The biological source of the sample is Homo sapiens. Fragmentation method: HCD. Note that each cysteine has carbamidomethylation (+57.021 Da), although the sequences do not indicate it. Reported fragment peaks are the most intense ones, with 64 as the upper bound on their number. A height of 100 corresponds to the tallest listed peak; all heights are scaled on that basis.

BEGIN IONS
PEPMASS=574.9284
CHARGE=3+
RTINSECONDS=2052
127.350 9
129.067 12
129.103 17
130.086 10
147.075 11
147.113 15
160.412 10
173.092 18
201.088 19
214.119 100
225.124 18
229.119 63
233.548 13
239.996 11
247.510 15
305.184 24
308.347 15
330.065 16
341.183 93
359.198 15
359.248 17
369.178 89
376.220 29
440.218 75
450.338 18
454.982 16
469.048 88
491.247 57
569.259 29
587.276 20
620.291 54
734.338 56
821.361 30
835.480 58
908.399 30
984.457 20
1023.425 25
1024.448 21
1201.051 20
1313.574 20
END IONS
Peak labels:
- 129.067: internal AG
- 129.103: y1-H2O
- 130.086: y1-NH3
- 147.113: y1
- 173.092: internal AE-CO
- 201.088: internal AE
- 229.119: internal LD
- 305.184: y3
- 359.198: y4-NH3
- 369.178: b4-H2O
- 376.220: y4
- 440.218: b5-H2O
- 491.247: y5
- 569.259: parent-NH3^3
- 587.276: b6
- 620.291: y6
- 734.338: y7
- 821.361: y8
- 908.399: y9
- 1023.425: y10
Peptide: ESGLAELDSSNEDAGTK, probability 99%
PTMs: none
Elemental formula: C68H111N19O33
Calculated mass: 1721.7592 Da
Precursor mass error: +2.4 ppm
Share of listed intensity explained: 54%
Cleavages seen: 10 of 16
Source protein: Protein phosphatase 1B (PPM1B, O75688)